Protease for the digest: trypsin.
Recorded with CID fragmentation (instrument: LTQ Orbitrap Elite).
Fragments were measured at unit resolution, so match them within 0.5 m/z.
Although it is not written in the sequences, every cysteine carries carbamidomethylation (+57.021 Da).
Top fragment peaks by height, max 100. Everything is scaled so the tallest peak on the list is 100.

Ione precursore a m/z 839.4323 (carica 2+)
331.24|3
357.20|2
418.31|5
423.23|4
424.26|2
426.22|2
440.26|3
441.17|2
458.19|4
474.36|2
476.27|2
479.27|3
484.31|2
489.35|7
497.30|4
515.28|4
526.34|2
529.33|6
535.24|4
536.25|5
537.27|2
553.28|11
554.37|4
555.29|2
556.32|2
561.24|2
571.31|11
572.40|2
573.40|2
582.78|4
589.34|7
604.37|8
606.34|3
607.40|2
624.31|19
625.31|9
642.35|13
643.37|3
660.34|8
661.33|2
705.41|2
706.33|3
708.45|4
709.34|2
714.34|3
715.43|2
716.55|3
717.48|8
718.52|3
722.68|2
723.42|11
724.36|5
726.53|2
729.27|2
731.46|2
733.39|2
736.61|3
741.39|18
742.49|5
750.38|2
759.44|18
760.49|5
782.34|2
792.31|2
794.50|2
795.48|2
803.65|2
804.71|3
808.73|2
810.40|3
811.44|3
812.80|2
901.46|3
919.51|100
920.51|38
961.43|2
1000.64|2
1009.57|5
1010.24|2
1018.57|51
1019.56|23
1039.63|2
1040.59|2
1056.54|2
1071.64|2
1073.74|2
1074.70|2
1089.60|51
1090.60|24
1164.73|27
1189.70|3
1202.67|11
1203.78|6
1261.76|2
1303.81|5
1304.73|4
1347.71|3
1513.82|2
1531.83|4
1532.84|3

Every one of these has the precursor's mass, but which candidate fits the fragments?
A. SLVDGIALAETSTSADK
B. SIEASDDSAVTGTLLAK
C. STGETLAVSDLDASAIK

STGETLAVSDLDASAIK, labeled C.

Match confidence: 0.99
Marked peaks:
331.24,y3
418.31,y4
489.35,y5
604.37,y6
717.48,y7
919.51,y9
1018.57,y10
1089.60,y11
1202.67,y12
1303.81,y13
476.27,b5
589.34,b6
660.34,b7
759.44,b8
961.43,b10
1074.70,b11
1189.70,b12
1347.71,b14
1531.83,b16
901.46,y9-H2O
1000.64,y10-H2O
1071.64,y11-H2O
357.20,b4-H2O
458.19,b5-H2O
571.31,b6-H2O
642.35,b7-H2O
741.39,b8-H2O
1056.54,b11-H2O
1513.82,b16-H2O
561.24,a6
731.46,a8
572.40,b6-H2O M+1
643.37,b7-H2O M+1
661.33,b7 M+1
718.52,y7 M+1
742.49,b8-H2O M+1
760.49,b8 M+1
920.51,y9 M+1
1019.56,y10 M+1
1090.60,y11 M+1
1203.78,y12 M+1
1304.73,y13 M+1
1532.84,b16 M+1